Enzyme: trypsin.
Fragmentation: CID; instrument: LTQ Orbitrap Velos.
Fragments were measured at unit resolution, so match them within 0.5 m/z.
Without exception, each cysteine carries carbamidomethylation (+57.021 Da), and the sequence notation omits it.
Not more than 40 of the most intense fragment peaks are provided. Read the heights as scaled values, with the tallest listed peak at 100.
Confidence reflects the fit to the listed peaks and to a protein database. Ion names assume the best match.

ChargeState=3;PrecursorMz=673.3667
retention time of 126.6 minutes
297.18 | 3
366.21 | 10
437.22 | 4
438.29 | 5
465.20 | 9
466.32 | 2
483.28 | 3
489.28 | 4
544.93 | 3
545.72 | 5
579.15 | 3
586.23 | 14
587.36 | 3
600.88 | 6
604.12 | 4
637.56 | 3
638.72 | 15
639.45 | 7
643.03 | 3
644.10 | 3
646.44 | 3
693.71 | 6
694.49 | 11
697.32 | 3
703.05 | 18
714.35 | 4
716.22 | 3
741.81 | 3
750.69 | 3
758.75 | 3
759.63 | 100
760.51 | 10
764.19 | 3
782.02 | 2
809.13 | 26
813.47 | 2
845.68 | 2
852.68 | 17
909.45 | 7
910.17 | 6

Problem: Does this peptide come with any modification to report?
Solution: Yes; a heavy SILAC label on K12 and a heavy SILAC label on K17.

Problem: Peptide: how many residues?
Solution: The peptide is 17 residues long.

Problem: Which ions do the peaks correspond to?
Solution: b3-18 at 297.18, b8(2+) at 465.20, b5-18 at 483.28, y8(2+) at 489.28, b10(2+) or a6 at 586.23, y10(2+) at 638.72, b12(2+) at 697.32, y11(2+) at 703.05, y12(2+) at 759.63, y13(2+) at 809.13, y14(2+) at 852.68, y15(2+) at 909.45

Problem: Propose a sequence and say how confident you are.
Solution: {"EANSVLQWLESK[Label:13C(6)15N(2)]EEVLK[Label:13C(6)15N(2)]": "99%"}

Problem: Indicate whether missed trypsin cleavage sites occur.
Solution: It has none.

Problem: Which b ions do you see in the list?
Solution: b8 and b12.